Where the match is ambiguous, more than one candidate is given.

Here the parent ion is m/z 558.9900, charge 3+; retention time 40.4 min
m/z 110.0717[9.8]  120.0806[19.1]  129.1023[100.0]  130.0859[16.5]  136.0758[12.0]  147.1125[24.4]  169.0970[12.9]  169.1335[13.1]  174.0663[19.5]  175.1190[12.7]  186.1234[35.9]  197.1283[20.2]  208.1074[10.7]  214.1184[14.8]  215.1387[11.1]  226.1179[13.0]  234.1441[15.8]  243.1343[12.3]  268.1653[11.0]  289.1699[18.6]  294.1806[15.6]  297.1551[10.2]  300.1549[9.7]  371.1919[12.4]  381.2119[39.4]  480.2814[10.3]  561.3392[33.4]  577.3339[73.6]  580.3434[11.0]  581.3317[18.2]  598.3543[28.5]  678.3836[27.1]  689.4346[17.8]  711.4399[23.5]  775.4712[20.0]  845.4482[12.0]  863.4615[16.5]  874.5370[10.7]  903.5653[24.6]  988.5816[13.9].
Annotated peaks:
* 129.10 = y1-H2O
* 577.33 = y5
* 381.21 = y3
* 598.35 = b5
* 678.38 = y6
* 147.11 = y1
* 711.44 = b6
* 197.13 = int PV
* 120.08 = imm F
* 289.17 = y5^2
* 581.33 = b5-NH3
* 863.46 = y8
* 130.09 = y1-NH3
* 234.14 = y2
* 169.13 = int PV-CO
* 371.19 = int LEQ
* 243.13 = int LE
* 845.45 = y8-H2O
* 215.14 = int LT
* 580.34 = b5-H2O
* 480.28 = y4
Peptide call: KVLEQLTGQTPVFSK
Confidence in the match: 90%
Could also be: none close
Formula: C76H127N19O23 | Monoisotopic mass: 1673.9352 Da | Precursor error: +7.7 ppm | Precursor neutral mass: 1673.948 Da | Order taken from the database: K1-Q5, G8-Q9
Looks chimeric with: KNVTLPAVFK [z=2] - y2 294.18, y5 561.34, y7 775.47, y8 874.54, y9 988.58

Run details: Organism: Homo sapiens. Fragmentation was done with HCD.